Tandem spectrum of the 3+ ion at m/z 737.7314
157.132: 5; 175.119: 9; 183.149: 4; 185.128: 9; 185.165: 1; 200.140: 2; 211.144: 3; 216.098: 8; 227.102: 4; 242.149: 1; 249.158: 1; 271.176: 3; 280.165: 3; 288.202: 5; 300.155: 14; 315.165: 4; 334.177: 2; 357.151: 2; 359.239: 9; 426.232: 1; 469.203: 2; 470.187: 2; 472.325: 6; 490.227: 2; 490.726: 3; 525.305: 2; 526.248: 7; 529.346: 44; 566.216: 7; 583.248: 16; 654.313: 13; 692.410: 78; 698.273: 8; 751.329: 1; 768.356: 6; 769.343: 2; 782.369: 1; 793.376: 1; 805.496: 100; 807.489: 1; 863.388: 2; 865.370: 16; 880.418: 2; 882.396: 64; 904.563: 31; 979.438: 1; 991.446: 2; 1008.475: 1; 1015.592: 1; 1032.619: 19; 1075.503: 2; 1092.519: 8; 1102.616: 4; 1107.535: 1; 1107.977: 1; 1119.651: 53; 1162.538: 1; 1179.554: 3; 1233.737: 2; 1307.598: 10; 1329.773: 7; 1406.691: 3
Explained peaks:
157.132 a2
175.119 y1
183.149 internal-PL-CO
185.128 b2
211.144 internal-PL
216.098 internal-SQ
227.102 internal-PE
242.149 internal-GLA
271.176 y2-NH3
288.202 y2
300.155 b3
315.165 internal-SQV
334.177 internal-LYG
357.151 internal-GANN
359.239 y3
426.232 internal-PLSQ
469.203 internal-PEGAN
472.325 y4
525.305 internal-PLSQV
526.248 b5
529.346 y5
583.248 internal-PEGANN
654.313 b7
692.410 y6
751.329 b8-NH3
768.356 b8
805.496 y7
865.370 b9-NH3
882.396 b9
904.563 y8
979.438 b10
1015.592 y9-NH3
1032.619 y9
1075.503 b11-NH3
1092.519 b11
1102.616 y10-NH3
1119.651 y10
1162.538 b12-NH3
1179.554 b12
1329.773 y12
1406.691 b14
Shortlist:
#1 LADPEGANNPLSQVLYGLALR [high, 99%]
Error: +1.3 ppm
Share of listed intensity explained: 91%
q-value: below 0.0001
Measured neutral mass: 2210.172 Da
Order not fixed by the main ion series: L1-A2, P4-E5, G6-A7

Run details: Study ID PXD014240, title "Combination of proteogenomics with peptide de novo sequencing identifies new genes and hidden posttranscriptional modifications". The biological source of the sample is Sordaria macrospora. The sample: strain: R19027 (wild type); genotype: wild type; genome: PRJNA391581; material: mycelium; time: 7 days; medium: BMM liquid medium; method: trypsin digestion, pH 8. Protease for the digest: trypsin.